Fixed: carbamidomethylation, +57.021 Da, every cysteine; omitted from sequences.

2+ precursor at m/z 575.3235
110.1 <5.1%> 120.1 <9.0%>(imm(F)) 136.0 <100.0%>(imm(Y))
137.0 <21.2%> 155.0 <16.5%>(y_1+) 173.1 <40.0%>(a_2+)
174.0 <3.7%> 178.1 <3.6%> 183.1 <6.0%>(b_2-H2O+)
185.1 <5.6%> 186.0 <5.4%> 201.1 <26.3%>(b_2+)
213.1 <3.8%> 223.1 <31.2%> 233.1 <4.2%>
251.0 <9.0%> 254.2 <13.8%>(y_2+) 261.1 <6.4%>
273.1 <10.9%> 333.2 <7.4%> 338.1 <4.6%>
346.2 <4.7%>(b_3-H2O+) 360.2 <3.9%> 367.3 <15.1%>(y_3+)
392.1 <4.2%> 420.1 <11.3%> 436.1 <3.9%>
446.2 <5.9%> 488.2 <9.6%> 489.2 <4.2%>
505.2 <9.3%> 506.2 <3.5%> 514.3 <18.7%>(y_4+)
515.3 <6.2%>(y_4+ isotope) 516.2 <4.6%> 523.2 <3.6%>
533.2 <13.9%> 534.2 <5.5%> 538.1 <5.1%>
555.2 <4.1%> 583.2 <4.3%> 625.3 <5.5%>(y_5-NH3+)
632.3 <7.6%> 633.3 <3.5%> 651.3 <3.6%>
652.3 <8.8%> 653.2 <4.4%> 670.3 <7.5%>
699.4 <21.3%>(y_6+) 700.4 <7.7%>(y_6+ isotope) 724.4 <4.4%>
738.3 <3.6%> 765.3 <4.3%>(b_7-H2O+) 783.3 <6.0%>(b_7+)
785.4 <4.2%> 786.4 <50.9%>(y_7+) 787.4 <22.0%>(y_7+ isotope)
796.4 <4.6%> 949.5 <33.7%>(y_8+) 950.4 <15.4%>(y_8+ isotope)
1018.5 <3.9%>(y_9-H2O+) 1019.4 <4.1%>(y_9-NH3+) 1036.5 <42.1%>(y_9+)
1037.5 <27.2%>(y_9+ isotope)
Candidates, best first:
1. ISYSGQFLVK[+8.0142] (0.99)
PTMs: a heavy SILAC label on K10; Formula: C48[13C]6H84N10[15N]2O15; Share of listed intensity explained: 65%; Bond coverage: 8 of 9; Source protein: Insulin-like growth factor 2 mRNA-binding protein 1 (IGF2BP1, Q9NZI8); Species: Homo sapiens; Order not fixed by the main ion series: G5-Q6

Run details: Organism of origin: Homo sapiens. The data come from Orbitrap Fusion. Fragment tolerance: 0.5 m/z.